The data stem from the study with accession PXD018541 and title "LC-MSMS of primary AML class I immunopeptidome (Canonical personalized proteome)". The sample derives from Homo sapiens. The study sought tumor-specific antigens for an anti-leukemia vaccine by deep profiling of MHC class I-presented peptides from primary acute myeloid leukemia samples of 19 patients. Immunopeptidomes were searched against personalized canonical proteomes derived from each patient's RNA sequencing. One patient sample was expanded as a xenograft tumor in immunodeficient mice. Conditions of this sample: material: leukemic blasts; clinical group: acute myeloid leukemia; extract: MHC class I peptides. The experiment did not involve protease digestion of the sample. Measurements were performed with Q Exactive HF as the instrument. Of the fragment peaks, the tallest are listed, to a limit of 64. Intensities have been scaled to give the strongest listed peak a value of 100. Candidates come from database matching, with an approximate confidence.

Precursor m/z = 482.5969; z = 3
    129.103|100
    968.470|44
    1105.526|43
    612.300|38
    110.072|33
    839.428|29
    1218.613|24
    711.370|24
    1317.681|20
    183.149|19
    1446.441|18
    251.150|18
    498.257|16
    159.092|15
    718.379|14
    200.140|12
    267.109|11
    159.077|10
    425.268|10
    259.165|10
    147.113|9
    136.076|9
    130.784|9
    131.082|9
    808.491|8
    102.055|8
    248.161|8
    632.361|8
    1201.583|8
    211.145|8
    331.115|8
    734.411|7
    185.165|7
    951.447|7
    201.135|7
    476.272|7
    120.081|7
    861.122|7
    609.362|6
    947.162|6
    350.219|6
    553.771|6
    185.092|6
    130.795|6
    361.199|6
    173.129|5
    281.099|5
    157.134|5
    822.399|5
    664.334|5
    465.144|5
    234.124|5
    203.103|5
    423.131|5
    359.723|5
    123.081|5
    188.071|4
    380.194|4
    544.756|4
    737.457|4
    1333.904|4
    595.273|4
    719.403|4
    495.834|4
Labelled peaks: 361.199 (y2); 498.257 (y3); 612.300 (y4); 711.370 (y5); 839.428 (y6); 968.470 (y7); 1105.526 (y8); 1218.613 (y9); 1317.681 (y10); 595.273 (y4-NH3); 822.399 (y6-NH3); 951.447 (y7-NH3); 544.756 (y8-NH3++); 1201.583 (y9-NH3); 211.145 (b2-NH3); 251.150 (internal IH); 267.109 (internal HE); 350.219 (internal VIH); 380.194 (internal IHE); 102.055 (immonium E); 110.072 (immonium H); 159.092 (immonium W)
First choice: KVIHEQVNHRW (99%)
Formula: C65H100N22O16
From protein: DNA topoisomerase 2-alpha (TOP2A, P11388)
Residues: 287-297
Stretches of unproven order: R10-W11